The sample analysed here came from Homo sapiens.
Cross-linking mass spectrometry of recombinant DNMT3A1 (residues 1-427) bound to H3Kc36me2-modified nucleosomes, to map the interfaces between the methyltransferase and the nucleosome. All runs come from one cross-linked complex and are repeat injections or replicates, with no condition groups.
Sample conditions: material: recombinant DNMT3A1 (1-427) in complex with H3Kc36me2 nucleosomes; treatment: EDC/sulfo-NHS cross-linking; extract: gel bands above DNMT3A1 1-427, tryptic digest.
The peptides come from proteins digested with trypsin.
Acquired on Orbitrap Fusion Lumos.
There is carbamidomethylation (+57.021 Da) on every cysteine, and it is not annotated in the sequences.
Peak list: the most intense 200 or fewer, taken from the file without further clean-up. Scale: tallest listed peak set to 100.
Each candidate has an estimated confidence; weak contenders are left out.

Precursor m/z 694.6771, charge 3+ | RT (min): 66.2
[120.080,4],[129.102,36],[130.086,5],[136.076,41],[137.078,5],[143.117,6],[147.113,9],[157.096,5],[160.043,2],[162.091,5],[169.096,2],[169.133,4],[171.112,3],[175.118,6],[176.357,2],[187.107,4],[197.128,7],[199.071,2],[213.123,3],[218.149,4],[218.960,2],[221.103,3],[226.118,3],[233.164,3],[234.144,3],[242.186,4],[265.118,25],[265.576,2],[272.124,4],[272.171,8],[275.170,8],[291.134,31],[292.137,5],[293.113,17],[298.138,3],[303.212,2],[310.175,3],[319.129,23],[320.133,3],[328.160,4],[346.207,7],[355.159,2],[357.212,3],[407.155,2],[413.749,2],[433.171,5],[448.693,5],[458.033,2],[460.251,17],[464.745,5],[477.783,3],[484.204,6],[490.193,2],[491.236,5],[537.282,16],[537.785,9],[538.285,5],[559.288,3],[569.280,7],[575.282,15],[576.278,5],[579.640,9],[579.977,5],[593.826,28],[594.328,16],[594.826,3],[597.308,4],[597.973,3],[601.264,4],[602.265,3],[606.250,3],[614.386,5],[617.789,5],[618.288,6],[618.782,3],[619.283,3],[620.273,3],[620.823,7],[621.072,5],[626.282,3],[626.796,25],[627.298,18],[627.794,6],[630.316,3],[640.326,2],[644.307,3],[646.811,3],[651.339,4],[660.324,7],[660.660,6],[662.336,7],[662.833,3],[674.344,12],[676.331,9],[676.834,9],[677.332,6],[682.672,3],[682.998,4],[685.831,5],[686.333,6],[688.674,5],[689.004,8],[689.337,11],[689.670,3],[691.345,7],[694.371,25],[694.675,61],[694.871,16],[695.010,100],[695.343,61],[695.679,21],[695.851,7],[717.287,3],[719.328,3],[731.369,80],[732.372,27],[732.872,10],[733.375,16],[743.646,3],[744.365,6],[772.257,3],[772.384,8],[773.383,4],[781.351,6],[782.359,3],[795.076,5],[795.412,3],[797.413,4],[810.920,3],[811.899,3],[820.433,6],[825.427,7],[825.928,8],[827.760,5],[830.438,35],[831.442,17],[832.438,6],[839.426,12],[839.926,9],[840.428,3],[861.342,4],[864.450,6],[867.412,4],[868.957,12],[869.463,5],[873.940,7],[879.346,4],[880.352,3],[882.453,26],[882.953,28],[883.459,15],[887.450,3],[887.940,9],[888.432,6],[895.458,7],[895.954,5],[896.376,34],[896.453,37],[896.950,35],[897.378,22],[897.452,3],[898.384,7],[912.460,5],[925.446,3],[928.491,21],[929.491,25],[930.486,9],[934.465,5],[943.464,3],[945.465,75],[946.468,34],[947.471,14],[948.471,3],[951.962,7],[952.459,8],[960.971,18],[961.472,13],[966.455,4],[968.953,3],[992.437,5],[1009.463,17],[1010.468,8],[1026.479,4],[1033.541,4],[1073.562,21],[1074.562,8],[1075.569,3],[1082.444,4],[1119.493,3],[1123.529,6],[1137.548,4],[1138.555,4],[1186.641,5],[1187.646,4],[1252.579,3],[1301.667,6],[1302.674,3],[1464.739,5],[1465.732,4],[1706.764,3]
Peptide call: (+26.02)-YENGKYDIKDVGVDNAGAK (moderate, 75%) or none of these (very low, 25%)
Observed mass: 2081.009 Da
Labelled peaks: 147.113 y1; 218.149 y2; 275.170 y3; 346.207 y4; 460.251 y5; 575.282 y6; 674.344 y7; 731.369 y8; 830.438 y9; 945.465 y10; 1073.562 y11; 537.282 y11²⁺; 1186.641 y12; 593.826 y12²⁺; 1301.667 y13; 651.339 y13²⁺; 1464.739 y14; 825.427 y16²⁺; 882.453 y17²⁺; 319.129 b2; 433.171 b3; 490.193 b4; 618.288 b5; 781.351 b6; 896.376 b7; 448.693 b7²⁺; 1009.463 b8; 1137.548 b9; 569.280 b9²⁺; 1252.579 b10; 626.796 b10²⁺; 676.331 b11²⁺; 129.102 y1-H2O; 130.086 y1-NH3; 873.940 y17-NH3²⁺; 601.264 b5-NH3; 879.346 b7-NH3; 992.437 b8-NH3; 617.789 b10-H2O²⁺; 162.091 a1; 291.134 a2; 688.674 prec-H2O³⁺; 689.004 prec-NH3³⁺; 694.675 prec³⁺; 157.096 int VG; 242.186 int IK; 272.124 int DVG; 357.212 int DIK; 136.076 Y immonium; 137.078 Y immonium+i; 292.137 a2+i; 320.133 b2+i; 537.785 y11²⁺+i; 538.285 y11²⁺+2i; 594.328 y12²⁺+i; 594.826 y12²⁺+2i; 602.265 b5-NH3+i; 627.298 b10²⁺+i; 627.794 b10²⁺+2i; 676.834 b11²⁺+i; 677.332 b11²⁺+2i; 689.337 prec-NH3³⁺+i; 689.670 prec-NH3³⁺+2i; 695.010 prec³⁺+i; 695.343 prec³⁺+2i; 695.679 prec³⁺+3i; 732.372 y8+i; 733.375 y8+2i; 782.359 b6+i; 825.928 y16²⁺+i; 831.442 y9+i; 832.438 y9+2i; 880.352 b7-NH3+i; 882.953 y17²⁺+i; 883.459 y17²⁺+2i; 897.378 b7+i; 898.384 b7+2i; 946.468 y10+i; 947.471 y10+2i; 948.471 y10+3i; 1010.468 b8+i; 1074.562 y11+i; 1075.569 y11+2i; 1138.555 b9+i; 1187.646 y12+i; 1302.674 y13+i; 1465.732 y14+i